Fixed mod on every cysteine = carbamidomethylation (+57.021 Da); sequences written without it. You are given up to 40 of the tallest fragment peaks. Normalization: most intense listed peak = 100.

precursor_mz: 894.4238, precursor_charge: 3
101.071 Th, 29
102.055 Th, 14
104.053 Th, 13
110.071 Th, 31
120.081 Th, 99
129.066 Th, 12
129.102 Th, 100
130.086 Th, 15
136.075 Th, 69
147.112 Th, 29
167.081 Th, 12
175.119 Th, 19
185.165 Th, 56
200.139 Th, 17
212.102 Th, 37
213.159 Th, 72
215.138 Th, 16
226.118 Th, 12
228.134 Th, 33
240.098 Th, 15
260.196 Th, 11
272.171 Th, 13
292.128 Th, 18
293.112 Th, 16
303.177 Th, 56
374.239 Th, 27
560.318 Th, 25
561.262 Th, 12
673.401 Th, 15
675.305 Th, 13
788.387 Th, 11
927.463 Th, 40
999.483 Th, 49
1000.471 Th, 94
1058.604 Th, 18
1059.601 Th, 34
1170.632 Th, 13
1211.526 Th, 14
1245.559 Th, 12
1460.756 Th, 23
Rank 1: NKDQQSAFYEILNMPNLNEEQR (probable)
Calculated monoisotopic mass: 2680.2551 Da
Explained intensity: 35%
Termini: one end was not made by the enzyme
Ions assigned:
101.07: Imm-Q
102.06: Imm-E
104.05: Imm-M
120.08: Imm-F
136.08: Imm-Y
175.12: y1
226.12: b2-17
303.18: y2
561.26: y4
675.31: y5
788.39: y6
999.48: y8
1211.53: b10
1245.56: b21-17^2

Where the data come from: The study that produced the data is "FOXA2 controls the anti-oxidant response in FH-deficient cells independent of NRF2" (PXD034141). Source organism: Mus musculus. Sample conditions: strain: Fh1-/- clone 1 cell line; material: cells; genotype: Fh1 knockout; time: 48 hours culture; extract: RIME immunoprecipitation, on-bead tryptic digest. The digesting enzyme was trypsin. MS/MS on Q Exactive HF, fragmentation by HCD.